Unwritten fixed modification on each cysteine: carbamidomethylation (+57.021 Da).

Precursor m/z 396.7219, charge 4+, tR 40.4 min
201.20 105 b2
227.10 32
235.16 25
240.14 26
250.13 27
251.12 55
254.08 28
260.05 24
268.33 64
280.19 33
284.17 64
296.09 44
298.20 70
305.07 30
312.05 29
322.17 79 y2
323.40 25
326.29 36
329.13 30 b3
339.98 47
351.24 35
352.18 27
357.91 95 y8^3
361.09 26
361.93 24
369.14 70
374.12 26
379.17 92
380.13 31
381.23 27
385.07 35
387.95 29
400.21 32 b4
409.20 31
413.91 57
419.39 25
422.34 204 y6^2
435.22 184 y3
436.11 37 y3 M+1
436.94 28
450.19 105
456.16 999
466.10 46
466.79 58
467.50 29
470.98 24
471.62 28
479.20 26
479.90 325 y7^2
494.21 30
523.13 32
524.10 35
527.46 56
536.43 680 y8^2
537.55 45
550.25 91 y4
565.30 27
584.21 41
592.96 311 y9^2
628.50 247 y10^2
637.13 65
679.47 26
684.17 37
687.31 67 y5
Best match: SIQAIIDRHDIFR
Confidence in the match: very strong, 99%
Next best: none close
Mods: none
Error: +0.3 ppm
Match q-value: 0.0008
Protein: Plipastatin synthase subunit E (ppsE, O31827)
Position in protein: 60-72
Precursor neutral mass: 1582.858 Da
Order not fixed by the main ion series: S1-I2, F12-R13

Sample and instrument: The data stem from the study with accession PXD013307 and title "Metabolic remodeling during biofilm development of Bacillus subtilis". The sample was obtained from Bacillus subtilis subsp. subtilis NCIB 3610 = ATCC 6051 = DSM 10. The sample: strain: NCIB 3610; material: pellicle biofilm cells; time: 28 h. Protein digestion was performed with trypsin. Ions fragmented via HCD. Fragment masses are of low resolution, good to about 0.5 m/z.